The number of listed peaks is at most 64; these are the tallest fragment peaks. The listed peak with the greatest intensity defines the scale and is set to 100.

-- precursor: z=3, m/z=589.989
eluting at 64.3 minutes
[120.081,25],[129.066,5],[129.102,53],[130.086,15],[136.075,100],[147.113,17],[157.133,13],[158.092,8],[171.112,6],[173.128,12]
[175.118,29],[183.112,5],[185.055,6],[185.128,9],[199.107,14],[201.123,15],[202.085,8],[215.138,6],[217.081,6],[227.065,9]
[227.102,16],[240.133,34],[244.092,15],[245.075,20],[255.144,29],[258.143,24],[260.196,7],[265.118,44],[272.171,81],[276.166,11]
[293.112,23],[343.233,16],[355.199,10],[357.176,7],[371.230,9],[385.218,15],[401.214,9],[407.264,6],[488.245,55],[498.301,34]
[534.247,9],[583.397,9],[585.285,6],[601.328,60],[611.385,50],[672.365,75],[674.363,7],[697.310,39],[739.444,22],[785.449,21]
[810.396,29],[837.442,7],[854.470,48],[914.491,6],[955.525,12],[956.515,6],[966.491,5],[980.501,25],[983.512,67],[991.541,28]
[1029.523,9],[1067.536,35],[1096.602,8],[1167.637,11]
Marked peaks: y1 175.118 | y2 272.171 | y3 401.214 | y4 488.245 | y5 601.328 | y6 672.365 | y7 785.449 | y8 914.491 | y9 1029.523 | b3 385.218 | b4 498.301 | b5 611.385 | b6 739.444 | b7 854.470 | b8 983.512 | b9 1096.602 | b10 1167.637 | y1-17 158.092 | y2-17 255.144 | b2-17^2 120.081 | b7-17 837.442 | b8-17 966.491 | internal LA-28 157.133 | internal LA 185.128 | internal EP-28 199.107 | internal SE 217.081 | internal DE-18 227.065 | internal EP 227.102 | internal QD 244.092 | internal DE 245.075 | internal LQD 357.176
Match: RVELLQDELALSEPR (99%)
Monoisotopic mass: 1766.9527 Da
Backbone bonds with an ion: 12 of 14
From protein: Protein phosphatase 1 regulatory subunit 21 (Ppp1r21, Q3TDD9)
Residues: 72-86
Residues whose order the peaks leave open: R1-E3
Looks chimeric with: ISGLIYEETR, charge 2, m/z 590.81; its peaks: b2 201.123 | b3 258.143 | y2 276.166 | b4 371.230 | y4 534.247 | y5 697.310 | y6 810.396 | y8 980.501 | y9 1067.536

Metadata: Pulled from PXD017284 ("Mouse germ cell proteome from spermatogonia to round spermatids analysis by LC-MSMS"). This sample is of Mus musculus origin. The sample: material: male germ cells; fraction: fraction 1. Cleaved with trypsin. Instrument: Q Exactive HF, HCD.